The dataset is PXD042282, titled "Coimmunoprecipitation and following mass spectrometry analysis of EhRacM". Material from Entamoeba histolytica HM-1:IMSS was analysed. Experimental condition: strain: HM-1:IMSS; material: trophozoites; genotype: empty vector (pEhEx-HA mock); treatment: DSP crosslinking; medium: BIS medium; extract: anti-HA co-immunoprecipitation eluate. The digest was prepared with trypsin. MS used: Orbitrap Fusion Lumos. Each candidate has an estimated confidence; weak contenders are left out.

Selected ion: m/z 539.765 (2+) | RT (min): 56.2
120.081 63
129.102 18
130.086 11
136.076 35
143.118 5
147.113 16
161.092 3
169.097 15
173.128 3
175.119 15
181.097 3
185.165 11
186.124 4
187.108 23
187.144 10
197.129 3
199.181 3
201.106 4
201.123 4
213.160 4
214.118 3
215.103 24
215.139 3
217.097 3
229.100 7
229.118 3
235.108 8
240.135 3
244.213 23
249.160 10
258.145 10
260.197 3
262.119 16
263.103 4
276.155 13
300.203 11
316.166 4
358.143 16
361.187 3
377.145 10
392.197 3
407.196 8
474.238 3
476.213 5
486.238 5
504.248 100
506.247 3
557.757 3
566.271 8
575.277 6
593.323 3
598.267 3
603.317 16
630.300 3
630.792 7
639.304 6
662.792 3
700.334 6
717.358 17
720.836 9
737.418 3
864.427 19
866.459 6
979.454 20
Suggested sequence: VDFNVPMEK
Certainty: very strong
Other candidates: none in contention
Mods: none; Calculated mass: 1077.5165 Da; Protein match: Phosphoglycerate kinase (EHI_188180, C4M192); Measured neutral mass: 1077.515 Da; Order taken from the database: none
Fragment assignments:
* 504.25 = y4
* 120.08 = F immonium
* 215.10 = b2
* 187.11 = a2
* 979.45 = y8
* 864.43 = y7
* 129.10 = y1-H2O
* 717.36 = y6
* 358.14 = PME internal
* 603.32 = y5
* 262.12 = FN internal
* 147.11 = y1
* 276.16 = y2
* 130.09 = y1-NH3
* 377.15 = DFN internal
* 258.15 = y2-H2O
* 407.20 = y3
* 235.11 = DF-CO internal
* 229.10 = PM internal
* 700.33 = y6-NH3
* 575.28 = b5
* 476.21 = b4
* 486.24 = y4-H2O
* 186.12 = NV-CO internal
* 263.10 = DF internal
* 201.11 = PM-CO internal
* 361.19 = FNV internal
* 214.12 = NV internal
* 197.13 = VP internal